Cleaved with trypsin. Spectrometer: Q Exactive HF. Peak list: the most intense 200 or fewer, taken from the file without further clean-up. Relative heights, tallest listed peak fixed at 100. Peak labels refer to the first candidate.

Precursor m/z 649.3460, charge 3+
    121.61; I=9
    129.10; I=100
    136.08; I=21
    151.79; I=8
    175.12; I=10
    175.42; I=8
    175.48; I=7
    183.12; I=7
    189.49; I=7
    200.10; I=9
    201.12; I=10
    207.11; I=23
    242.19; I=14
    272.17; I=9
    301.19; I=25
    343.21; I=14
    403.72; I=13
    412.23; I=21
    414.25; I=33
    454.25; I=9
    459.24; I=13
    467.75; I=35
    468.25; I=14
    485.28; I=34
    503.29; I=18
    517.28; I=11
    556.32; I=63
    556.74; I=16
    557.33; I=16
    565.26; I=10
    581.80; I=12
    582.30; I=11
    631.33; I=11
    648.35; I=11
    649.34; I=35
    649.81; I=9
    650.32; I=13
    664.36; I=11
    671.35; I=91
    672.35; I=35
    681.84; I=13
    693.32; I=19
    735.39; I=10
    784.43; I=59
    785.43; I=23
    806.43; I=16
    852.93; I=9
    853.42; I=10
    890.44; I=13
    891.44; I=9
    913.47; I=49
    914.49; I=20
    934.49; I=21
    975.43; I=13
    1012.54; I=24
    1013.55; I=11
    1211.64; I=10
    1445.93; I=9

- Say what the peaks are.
  y7 (671.35) | y6 (556.32) | y8 (784.43) | y9 (913.47) | b9^2+ (467.75) | y7 M+1 (672.35) | parent^3+ (649.34) | y5 (485.28) | y4 (414.25) | y10 (1012.54) | y8 M+1 (785.43) | b9 (934.49) | b8 (806.43) | y3 (343.21) | b2 (242.19) | b9^2+ M+1 (468.25) | b8^2+ (403.72) | b9-NH3^2+ (459.24) | b11^2+ (581.80) | b10^2+ (517.28) | y10 M+1 (1013.55) | b6 (664.36) | b11^2+ M+1 (582.30) | y12 (1211.64) | y1 (175.12) | b7 (735.39) | AQ internal (200.10) | y17^2+ (852.93) | y2 (272.17)

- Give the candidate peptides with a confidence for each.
  IKNNGHAAQVEIDAAAAPR
Confidence: 0.99

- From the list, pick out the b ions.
  b2, b6, b7, b8, b9, b10 and b11.

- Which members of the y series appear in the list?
  y1, y2, y3, y4, y5, y6, y7, y8, y9, y10, y12 and y17.